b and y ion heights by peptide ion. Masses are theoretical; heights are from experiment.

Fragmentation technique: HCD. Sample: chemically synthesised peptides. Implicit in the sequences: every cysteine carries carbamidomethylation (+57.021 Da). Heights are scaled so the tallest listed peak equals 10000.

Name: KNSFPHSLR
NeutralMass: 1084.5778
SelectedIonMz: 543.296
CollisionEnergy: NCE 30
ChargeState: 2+
moz: [957.490, 911.473, 843.447, 756.415, 609.347, 479.249, 477.246, 375.235, 243.145, 175.119]
RelativeIntensity: [8394, 588, 6528, 2253, 10000, 640, 639, 814, 1637, 1399]
annotation: ["y8", "b8", "y7", "y6", "y5", "y8++", "b4", "y3", "b2", "y1"]

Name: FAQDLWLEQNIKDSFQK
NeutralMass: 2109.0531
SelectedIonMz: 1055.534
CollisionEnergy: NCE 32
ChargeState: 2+
moz: [1763.896, 1648.869, 1601.796, 1535.785, 1358.674, 1349.706, 1236.622, 1131.547, 1107.579, 1003.488, 982.481, 979.521, 946.481, 882.452, 874.446, 865.478, 824.938, 768.396, 761.362, 752.394, 675.357, 624.299, 618.815, 575.282, 509.272, 462.198, 422.240, 347.171, 275.171, 219.113, 147.113]
RelativeIntensity: [1096, 1150, 589, 6211, 466, 10000, 7959, 359, 3489, 600, 838, 3704, 648, 1008, 1576, 2096, 1175, 1760, 3169, 6304, 784, 3916, 447, 3313, 4595, 7808, 1411, 2559, 1520, 2739, 1644]
annotation: ["y14", "y13", "b13", "y12", "b11", "y11", "y10", "b9", "y9", "b8", "b16++", "y8", "y15++", "y14++", "b7", "y7", "y13++", "y12++", "b6", "y6", "y11++", "y5", "y10++", "b5", "y4", "b4", "y3", "b3", "y2", "b2", "y1"]

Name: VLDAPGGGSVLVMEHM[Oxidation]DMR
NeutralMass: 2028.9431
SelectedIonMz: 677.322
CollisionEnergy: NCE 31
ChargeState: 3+
moz: [1534.681, 1276.585, 1177.516, 1064.432, 965.364, 909.403, 853.441, 851.889, 834.323, 816.371, 767.844, 739.333, 710.823, 705.281, 682.312, 610.320, 589.262, 568.222, 421.186, 399.224, 353.144, 328.187, 306.159, 213.160, 175.119]
RelativeIntensity: [491, 566, 1605, 2118, 2255, 931, 246, 806, 846, 8599, 1133, 648, 459, 1150, 225, 220, 307, 337, 665, 3533, 245, 10000, 5591, 4888, 1365]
annotation: ["y14", "y10", "y9", "y8", "y7", "y17++", "b10", "y16++", "y6", "y15++", "y14++", "y13++", "y12++", "y5", "y11++", "b7", "y9++", "y4", "y3", "b4", "y5++", "b3", "y2", "b2", "y1"]

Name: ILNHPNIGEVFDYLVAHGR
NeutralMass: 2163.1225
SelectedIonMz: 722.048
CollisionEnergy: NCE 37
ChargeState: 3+
moz: [1362.680, 1349.685, 1087.589, 1077.548, 988.521, 930.479, 859.478, 815.452, 802.457, 689.373, 652.389, 539.305, 494.764, 478.277, 440.236, 369.199, 341.218, 232.140, 227.175, 220.622, 175.119]
RelativeIntensity: [966, 1736, 2452, 2776, 6821, 4426, 1376, 3779, 1332, 882, 4685, 10000, 862, 1958, 6670, 2634, 903, 1992, 2113, 675, 4285]
annotation: ["y12", "b12", "b10", "y9", "b9", "y8", "b8", "y7", "b7", "b6", "y6", "y5", "b9++", "b4", "y4", "y3", "b3", "y2", "b2", "y4++", "y1"]

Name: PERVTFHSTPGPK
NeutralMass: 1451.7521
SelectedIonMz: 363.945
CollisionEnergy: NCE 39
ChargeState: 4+
moz: [730.388, 723.378, 586.320, 583.320, 482.272, 477.743, 434.227, 398.240, 383.204, 365.698, 301.187, 292.164, 289.821, 244.166, 227.103, 199.624, 147.113]
RelativeIntensity: [7075, 1101, 828, 3574, 840, 2094, 1707, 7837, 1469, 1453, 10000, 1188, 1219, 9526, 581, 1949, 8120]
annotation: ["b6", "y7", "y6", "b5", "b4", "b8++", "b7++", "y4", "b3", "b6++", "y3", "b5++", "b7+++", "y2", "b2", "y4++", "y1"]

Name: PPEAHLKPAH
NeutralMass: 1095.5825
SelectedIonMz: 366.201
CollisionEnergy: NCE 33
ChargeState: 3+
moz: [902.484, 773.442, 773.430, 702.405, 645.336, 565.346, 532.251, 500.272, 452.262, 451.746, 395.193, 387.224, 387.219, 351.706, 324.167, 283.176, 266.629, 195.113, 156.077]
RelativeIntensity: [299, 841, 841, 572, 164, 1114, 954, 1394, 2023, 517, 789, 897, 897, 1001, 4885, 98, 216, 219, 10000]
annotation: ["y8", "y7", "b7", "y6", "b6", "y5", "b5", "y9++", "y4", "y8++", "b4", "y7++", "b7++", "y6++", "y3", "y5++", "b5++", "b2", "y1"]

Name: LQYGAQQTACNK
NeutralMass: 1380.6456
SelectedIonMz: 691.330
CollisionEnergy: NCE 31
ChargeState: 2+
moz: [1140.510, 977.447, 920.425, 849.388, 721.330, 593.271, 570.759, 492.223, 421.186, 405.213, 261.156, 242.150]
RelativeIntensity: [10000, 6021, 2213, 1871, 2017, 3923, 1471, 2115, 1979, 974, 1406, 9722]
annotation: ["y10", "y9", "y8", "y7", "y6", "y5", "y10++", "y4", "y3", "b3", "y2", "b2"]

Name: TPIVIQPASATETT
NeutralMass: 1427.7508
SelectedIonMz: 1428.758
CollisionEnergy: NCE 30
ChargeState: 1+
moz: [1208.652, 1079.609, 978.562, 907.525, 905.421, 820.493, 777.362, 749.456, 652.403, 609.273, 524.344, 451.203, 411.260, 350.156, 312.192, 221.113, 199.108]
RelativeIntensity: [134, 139, 573, 331, 850, 580, 7676, 390, 4351, 279, 5044, 187, 10000, 118, 4756, 213, 646]
annotation: ["b12", "b11", "b10", "b9", "y9", "b8", "y8", "b7", "b6", "y6", "b5", "y4", "b4", "y3", "b3", "y2", "b2"]

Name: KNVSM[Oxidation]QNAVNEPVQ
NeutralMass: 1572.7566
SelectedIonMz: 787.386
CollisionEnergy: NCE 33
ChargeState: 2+
moz: [1427.695, 1232.558, 1231.574, 1102.531, 988.488, 889.420, 818.383, 714.351, 704.340, 664.817, 616.290, 586.283, 576.281, 551.769, 472.240, 445.213, 409.695, 343.198, 342.214, 246.145, 147.076]
RelativeIntensity: [215, 1284, 2566, 1066, 2664, 1600, 771, 223, 499, 307, 2052, 354, 190, 305, 783, 1390, 417, 10000, 470, 2007, 7720]
annotation: ["b13", "y11", "b11", "b10", "b9", "b8", "b7", "b13++", "b6", "b12++", "b11++", "y5", "b5", "b10++", "y4", "b8++", "b7++", "y3", "b3", "y2", "y1"]

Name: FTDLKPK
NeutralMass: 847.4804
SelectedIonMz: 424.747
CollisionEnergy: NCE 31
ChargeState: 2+
moz: [701.419, 600.372, 485.345, 372.261, 364.150, 351.213, 249.123, 244.166, 147.113]
RelativeIntensity: [7837, 10000, 2959, 1440, 1055, 1543, 3318, 5068, 2854]
annotation: ["y6", "y5", "y4", "y3", "b3", "y6++", "b2", "y2", "y1"]

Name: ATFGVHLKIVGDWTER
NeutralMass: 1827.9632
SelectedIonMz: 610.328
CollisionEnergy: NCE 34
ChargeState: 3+
moz: [1353.727, 1216.668, 1103.584, 975.489, 967.572, 879.470, 862.405, 854.488, 828.946, 763.337, 755.412, 726.902, 726.393, 706.315, 677.367, 613.309, 608.838, 591.289, 552.296, 431.706, 405.209, 377.182, 304.162, 175.119, 173.092]
RelativeIntensity: [364, 2096, 4221, 4468, 621, 1836, 6265, 1246, 5396, 10000, 3997, 2262, 989, 1847, 3489, 628, 321, 5815, 1017, 349, 2084, 478, 743, 4436, 2927]
annotation: ["y11", "y10", "y9", "y8", "b9", "y15++", "y7", "b8", "y14++", "y6", "y13++", "y12++", "b7", "y5", "y11++", "b6", "y10++", "y4", "y9++", "y7++", "y3", "b4", "y2", "y1", "b2"]

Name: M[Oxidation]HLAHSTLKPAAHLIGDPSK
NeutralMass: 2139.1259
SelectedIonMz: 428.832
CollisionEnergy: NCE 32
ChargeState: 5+
moz: [907.445, 866.473, 794.361, 729.414, 706.367, 637.837, 616.330, 606.282, 553.304, 518.274, 508.942, 504.777, 503.246, 471.247, 469.223, 446.225, 433.740, 425.561, 398.186, 397.684, 378.203, 369.205, 347.160, 331.198, 303.644, 285.102, 235.115, 234.145, 166.102, 147.113]
RelativeIntensity: [352, 216, 279, 522, 584, 370, 1361, 602, 1058, 198, 297, 367, 2803, 1932, 616, 387, 338, 261, 1154, 810, 317, 584, 857, 10000, 1174, 1324, 475, 2400, 294, 2145]
annotation: ["b8", "y8", "b7", "y7", "b13++", "b12++", "y6", "b5", "y11++", "b9++", "b14+++", "y10++", "y5", "b13+++", "b4", "y4", "y8++", "b12+++", "b3", "b7++", "b10+++", "y11+++", "b6++", "y3", "b5++", "b2", "b4++", "y2", "y3++", "y1"]